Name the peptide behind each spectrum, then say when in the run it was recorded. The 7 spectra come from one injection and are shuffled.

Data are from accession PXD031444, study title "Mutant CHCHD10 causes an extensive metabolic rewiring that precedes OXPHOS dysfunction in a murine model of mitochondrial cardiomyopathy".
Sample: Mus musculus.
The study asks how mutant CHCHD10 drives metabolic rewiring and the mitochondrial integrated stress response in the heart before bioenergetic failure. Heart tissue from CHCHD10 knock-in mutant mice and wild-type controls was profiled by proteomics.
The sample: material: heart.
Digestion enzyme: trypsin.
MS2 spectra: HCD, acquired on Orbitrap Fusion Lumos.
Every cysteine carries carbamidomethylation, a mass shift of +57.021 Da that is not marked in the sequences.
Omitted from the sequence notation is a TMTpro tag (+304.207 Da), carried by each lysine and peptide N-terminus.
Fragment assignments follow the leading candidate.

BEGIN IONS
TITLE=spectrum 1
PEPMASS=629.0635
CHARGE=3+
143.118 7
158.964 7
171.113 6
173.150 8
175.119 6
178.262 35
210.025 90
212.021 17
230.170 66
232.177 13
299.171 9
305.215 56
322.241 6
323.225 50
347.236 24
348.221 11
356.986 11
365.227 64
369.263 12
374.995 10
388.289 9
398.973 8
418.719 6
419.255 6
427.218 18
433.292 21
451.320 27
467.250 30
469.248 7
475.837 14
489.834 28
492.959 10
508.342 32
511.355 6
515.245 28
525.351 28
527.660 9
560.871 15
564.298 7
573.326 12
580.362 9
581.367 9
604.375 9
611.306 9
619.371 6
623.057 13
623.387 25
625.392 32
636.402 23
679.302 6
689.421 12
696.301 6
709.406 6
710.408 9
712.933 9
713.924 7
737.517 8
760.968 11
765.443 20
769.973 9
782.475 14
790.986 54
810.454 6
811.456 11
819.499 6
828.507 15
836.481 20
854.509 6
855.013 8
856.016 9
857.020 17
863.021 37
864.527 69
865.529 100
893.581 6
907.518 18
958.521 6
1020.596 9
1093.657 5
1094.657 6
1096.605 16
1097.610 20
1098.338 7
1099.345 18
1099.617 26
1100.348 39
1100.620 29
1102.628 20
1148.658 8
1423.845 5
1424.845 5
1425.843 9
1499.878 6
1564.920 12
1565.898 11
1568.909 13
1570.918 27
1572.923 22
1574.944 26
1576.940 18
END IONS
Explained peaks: [(305.215, "whole tag"), (369.263, "b1++"), (451.320, "y1"), (508.342, "y2"), (525.351, "b4++"), (560.871, "b5++"), (619.371, "y3-NH3"), (623.057, "parent-H2O+++"), (623.387, "parent-NH3+++"), (625.392, "b6++"), (636.402, "y3"), (689.421, "b7++"), (737.517, "b1"), (765.443, "y4"), (836.481, "y5"), (1148.658, "y8")]
Top hit: KALQAEQGK - firm
Eluted at 27.9 min

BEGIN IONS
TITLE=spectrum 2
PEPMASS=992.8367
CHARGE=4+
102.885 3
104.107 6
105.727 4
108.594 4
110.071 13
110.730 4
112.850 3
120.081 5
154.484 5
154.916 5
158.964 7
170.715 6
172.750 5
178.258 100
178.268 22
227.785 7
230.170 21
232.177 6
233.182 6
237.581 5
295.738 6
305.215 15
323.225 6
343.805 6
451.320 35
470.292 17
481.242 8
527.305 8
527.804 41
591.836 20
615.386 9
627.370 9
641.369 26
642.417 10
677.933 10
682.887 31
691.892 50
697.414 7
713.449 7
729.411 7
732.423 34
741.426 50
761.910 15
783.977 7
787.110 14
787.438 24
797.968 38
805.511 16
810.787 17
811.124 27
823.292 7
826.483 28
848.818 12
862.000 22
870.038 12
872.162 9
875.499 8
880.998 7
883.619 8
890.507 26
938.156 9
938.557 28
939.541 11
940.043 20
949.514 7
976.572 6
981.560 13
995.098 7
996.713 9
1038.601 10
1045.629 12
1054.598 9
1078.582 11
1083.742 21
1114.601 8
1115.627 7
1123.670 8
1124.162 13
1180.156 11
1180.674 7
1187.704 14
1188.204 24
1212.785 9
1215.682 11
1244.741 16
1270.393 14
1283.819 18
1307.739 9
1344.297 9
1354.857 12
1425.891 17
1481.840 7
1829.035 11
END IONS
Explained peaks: [(110.071, "immonium H"), (305.215, "whole tag"), (451.320, "y1"), (470.292, "b3++"), (481.242, "int. TLHE"), (527.804, "b4++"), (591.836, "b5++"), (641.369, "b6++"), (642.417, "y6++"), (677.933, "y7++"), (682.887, "b7-H2O++"), (691.892, "b7++"), (697.414, "y14+++"), (713.449, "y8++"), (732.423, "b8-H2O++"), (741.426, "b8++"), (787.110, "b17+++"), (787.438, "b17+++ isotope"), (797.968, "b9++"), (805.511, "y10++"), (810.787, "b18+++"), (811.124, "b18+++ isotope"), (826.483, "b10++"), (862.000, "b11++"), (870.038, "y11++"), (872.162, "b20+++"), (883.619, "y2"), (890.507, "b12++"), (938.557, "y12++"), (940.043, "b13++"), (981.560, "b14-H2O++"), (995.098, "y13++"), (996.713, "y3"), (1038.601, "b15-NH3++"), (1045.629, "y14++"), (1054.598, "b4"), (1083.742, "y4"), (1115.627, "b16++"), (1123.670, "y16++"), (1180.156, "b17++"), (1187.704, "y18++"), (1188.204, "y18++ isotope"), (1212.785, "y5"), (1215.682, "b18++"), (1283.819, "y6"), (1307.739, "b20++"), (1344.297, "y21++"), (1354.857, "y7"), (1425.891, "y8"), (1481.840, "b8")]
Top hit: SKDDQVTVIGAGVTLHEALAAAESLKK - firm
Eluted at 100.1 min

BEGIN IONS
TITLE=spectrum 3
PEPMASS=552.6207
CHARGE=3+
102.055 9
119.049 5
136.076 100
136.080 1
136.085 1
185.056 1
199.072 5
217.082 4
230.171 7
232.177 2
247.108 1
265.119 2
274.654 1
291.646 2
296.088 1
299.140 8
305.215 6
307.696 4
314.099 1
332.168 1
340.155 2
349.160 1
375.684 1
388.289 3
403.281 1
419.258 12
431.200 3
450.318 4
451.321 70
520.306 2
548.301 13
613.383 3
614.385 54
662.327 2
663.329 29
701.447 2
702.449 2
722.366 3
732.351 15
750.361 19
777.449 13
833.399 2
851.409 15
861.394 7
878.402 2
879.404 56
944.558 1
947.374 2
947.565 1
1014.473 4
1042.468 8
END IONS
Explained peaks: [(102.055, "immonium E"), (136.076, "immonium Y"), (199.072, "int. SE-H2O"), (217.082, "int. SE"), (305.215, "whole tag"), (307.696, "y2++"), (419.258, "b1"), (451.321, "y1"), (520.306, "a2"), (548.301, "b2"), (614.385, "y2"), (663.329, "b3"), (722.366, "a4"), (732.351, "b4-H2O"), (750.361, "b4"), (777.449, "y3"), (851.409, "a5"), (861.394, "b5-H2O"), (879.404, "b5"), (1014.473, "a6"), (1042.468, "b6")]
Top hit: NEDSEYYK - firm
Eluted at 28.7 min

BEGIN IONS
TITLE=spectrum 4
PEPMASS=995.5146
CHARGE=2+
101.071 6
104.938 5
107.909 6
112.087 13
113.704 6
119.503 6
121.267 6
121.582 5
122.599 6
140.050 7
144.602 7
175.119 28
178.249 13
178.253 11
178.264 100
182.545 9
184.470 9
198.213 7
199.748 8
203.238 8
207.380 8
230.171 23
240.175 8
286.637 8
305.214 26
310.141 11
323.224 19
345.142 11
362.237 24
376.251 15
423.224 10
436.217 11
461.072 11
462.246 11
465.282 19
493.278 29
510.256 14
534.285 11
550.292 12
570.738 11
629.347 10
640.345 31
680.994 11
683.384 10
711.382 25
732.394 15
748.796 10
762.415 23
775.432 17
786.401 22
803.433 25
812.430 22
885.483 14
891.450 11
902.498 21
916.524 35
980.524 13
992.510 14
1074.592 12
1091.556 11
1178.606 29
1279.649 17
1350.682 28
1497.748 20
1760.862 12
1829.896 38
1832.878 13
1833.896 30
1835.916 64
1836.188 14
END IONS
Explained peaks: [(112.087, "immonium R-NH3"), (175.119, "y1"), (305.214, "whole tag"), (345.142, "int. TEN"), (362.237, "b1"), (436.217, "y4"), (465.282, "a2"), (493.278, "b2"), (640.345, "b3"), (683.384, "a4"), (711.382, "b4"), (762.415, "y7"), (812.430, "b5"), (891.450, "y8"), (980.524, "b7-H2O"), (992.510, "y9"), (1091.556, "y10"), (1178.606, "y11"), (1279.649, "y12"), (1350.682, "y13"), (1497.748, "y14")]
Top hit: GMFATSVTENVLSSSR - firm
Eluted at 73.3 min

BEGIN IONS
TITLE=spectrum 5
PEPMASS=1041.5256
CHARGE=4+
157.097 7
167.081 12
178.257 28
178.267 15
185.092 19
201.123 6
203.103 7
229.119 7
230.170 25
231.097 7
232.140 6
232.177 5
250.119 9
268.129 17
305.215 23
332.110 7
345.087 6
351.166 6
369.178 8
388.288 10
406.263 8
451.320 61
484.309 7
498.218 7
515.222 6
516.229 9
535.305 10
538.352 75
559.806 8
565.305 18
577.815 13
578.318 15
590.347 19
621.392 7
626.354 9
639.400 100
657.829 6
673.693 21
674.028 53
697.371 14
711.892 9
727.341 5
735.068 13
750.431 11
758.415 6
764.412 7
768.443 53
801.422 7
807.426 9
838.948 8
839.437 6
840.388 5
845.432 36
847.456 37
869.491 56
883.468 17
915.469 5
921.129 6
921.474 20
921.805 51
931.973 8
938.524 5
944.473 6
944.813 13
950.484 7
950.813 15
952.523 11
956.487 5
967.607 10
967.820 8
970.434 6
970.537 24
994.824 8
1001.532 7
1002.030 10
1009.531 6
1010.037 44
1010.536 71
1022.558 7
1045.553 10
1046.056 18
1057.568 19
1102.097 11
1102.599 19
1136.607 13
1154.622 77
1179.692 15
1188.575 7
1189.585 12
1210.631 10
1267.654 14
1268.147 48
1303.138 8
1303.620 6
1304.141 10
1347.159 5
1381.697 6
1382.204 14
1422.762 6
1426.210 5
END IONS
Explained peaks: [(157.097, "int. PS-CO"), (167.081, "int. PS-H2O"), (185.092, "int. PS"), (201.123, "int. LS"), (203.103, "int. TT"), (229.119, "int. ID"), (231.097, "int. TE"), (305.215, "whole tag"), (332.110, "int. SED"), (406.263, "b1"), (451.320, "y1"), (484.309, "b3++"), (515.222, "int. DQDR"), (516.229, "int. PSTTE"), (535.305, "b2"), (538.352, "y2"), (565.305, "b9+++"), (577.815, "y8++"), (578.318, "y8++ isotope"), (590.347, "b5++"), (621.392, "y3-H2O"), (639.400, "y3"), (657.829, "y9++"), (673.693, "b12+++"), (697.371, "b13+++"), (711.892, "b7++"), (735.068, "b14+++"), (750.431, "y4-H2O"), (768.443, "y4"), (838.948, "b9-NH3++"), (845.432, "b17+++"), (847.456, "b9++"), (869.491, "y5"), (921.474, "b19+++"), (921.805, "b19+++ isotope"), (950.484, "b20+++"), (950.813, "b20+++ isotope"), (952.523, "b11++"), (967.607, "b3"), (970.537, "y6"), (1001.532, "b12-NH3++"), (1002.030, "b12-NH3++ isotope"), (1010.037, "b12++"), (1010.536, "b12++ isotope"), (1045.553, "b13++"), (1046.056, "b13++ isotope"), (1057.568, "y7"), (1102.097, "b14++"), (1102.599, "b14++ isotope"), (1136.607, "y8-H2O"), (1154.622, "y8"), (1179.692, "b5"), (1267.654, "b17++"), (1381.697, "b19++"), (1382.204, "b19++ isotope"), (1422.762, "b7")]
Top hit: TEKPDQDRDPIDALSEDLDSCPSTTETSK - firm
Eluted at 65.7 min

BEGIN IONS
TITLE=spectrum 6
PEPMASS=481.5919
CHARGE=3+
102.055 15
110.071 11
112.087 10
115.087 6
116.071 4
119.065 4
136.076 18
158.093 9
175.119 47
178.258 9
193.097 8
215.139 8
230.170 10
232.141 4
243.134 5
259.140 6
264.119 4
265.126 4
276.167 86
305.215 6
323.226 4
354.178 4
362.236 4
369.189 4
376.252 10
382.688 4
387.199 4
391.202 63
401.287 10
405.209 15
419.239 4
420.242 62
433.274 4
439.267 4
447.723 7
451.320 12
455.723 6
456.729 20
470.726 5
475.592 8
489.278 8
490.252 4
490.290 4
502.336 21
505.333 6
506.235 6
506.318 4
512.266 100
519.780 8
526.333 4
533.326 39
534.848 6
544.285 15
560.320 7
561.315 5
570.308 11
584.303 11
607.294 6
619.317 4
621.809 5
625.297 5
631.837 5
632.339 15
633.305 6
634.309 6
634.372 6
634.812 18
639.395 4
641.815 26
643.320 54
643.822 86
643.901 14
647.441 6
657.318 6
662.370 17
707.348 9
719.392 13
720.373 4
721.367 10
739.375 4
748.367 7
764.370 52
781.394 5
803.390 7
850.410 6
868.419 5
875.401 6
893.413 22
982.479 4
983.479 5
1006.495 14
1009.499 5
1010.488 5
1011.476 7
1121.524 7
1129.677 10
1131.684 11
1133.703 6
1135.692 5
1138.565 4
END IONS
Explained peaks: [(102.055, "immonium E"), (112.087, "immonium R-NH3"), (136.076, "immonium Y"), (158.093, "y1-NH3"), (175.119, "y1"), (215.139, "int. LE-CO"), (243.134, "int. LE"), (259.140, "y2-NH3"), (276.167, "y2"), (305.215, "whole tag"), (354.178, "y5-NH3++"), (382.688, "y6-NH3++"), (387.199, "y3-H2O"), (391.202, "y6++"), (405.209, "y3"), (420.242, "b1"), (455.723, "y7++"), (475.592, "parent-H2O+++"), (505.333, "a2"), (506.235, "int. EGYR"), (512.266, "y8++"), (519.780, "b6++"), (533.326, "b2"), (544.285, "y4-NH3"), (561.315, "y4"), (584.303, "b7++"), (634.372, "a3"), (662.370, "b3"), (707.348, "y5-NH3"), (719.392, "b4"), (764.370, "y6-NH3"), (781.394, "y6"), (893.413, "y7-NH3"), (1006.495, "y8-NH3")]
Top hit: DLEGYRETR - firm
Eluted at 20.1 min

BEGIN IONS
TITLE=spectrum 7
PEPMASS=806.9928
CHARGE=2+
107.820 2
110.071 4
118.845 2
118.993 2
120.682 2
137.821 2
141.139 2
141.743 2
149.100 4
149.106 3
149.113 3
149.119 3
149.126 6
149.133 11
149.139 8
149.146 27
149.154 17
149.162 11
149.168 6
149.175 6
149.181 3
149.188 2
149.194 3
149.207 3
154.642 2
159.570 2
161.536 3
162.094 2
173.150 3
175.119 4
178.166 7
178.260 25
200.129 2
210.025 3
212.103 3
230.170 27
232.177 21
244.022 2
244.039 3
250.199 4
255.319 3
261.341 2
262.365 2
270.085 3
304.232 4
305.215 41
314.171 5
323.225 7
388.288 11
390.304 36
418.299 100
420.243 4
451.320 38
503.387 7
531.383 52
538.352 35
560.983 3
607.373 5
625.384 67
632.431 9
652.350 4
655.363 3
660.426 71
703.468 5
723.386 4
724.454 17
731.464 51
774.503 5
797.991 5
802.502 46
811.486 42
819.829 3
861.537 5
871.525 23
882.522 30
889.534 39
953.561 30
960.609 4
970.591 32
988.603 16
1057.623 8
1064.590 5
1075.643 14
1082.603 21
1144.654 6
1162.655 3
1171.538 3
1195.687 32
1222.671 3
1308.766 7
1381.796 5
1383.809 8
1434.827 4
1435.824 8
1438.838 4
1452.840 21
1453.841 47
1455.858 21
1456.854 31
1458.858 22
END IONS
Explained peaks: [(305.215, "whole tag"), (314.171, "int. LEA"), (390.304, "a1"), (418.299, "b1"), (451.320, "y1"), (503.387, "a2"), (531.383, "b2"), (538.352, "y2"), (607.373, "y3-H2O"), (625.384, "y3"), (632.431, "a3"), (660.426, "b3"), (703.468, "a4"), (724.454, "y4"), (731.464, "b4"), (774.503, "a5"), (797.991, "parent-H2O++"), (802.502, "b5"), (811.486, "y5"), (861.537, "a6"), (871.525, "b6-H2O"), (882.522, "y6"), (889.534, "b6"), (953.561, "y7"), (960.609, "a7"), (970.591, "b7-H2O"), (988.603, "b7"), (1057.623, "b8-H2O"), (1064.590, "y8-H2O"), (1075.643, "b8"), (1082.603, "y8"), (1144.654, "b9-H2O"), (1195.687, "y9")]
Top hit: LLEAASVSSK - firm
Eluted at 58.6 min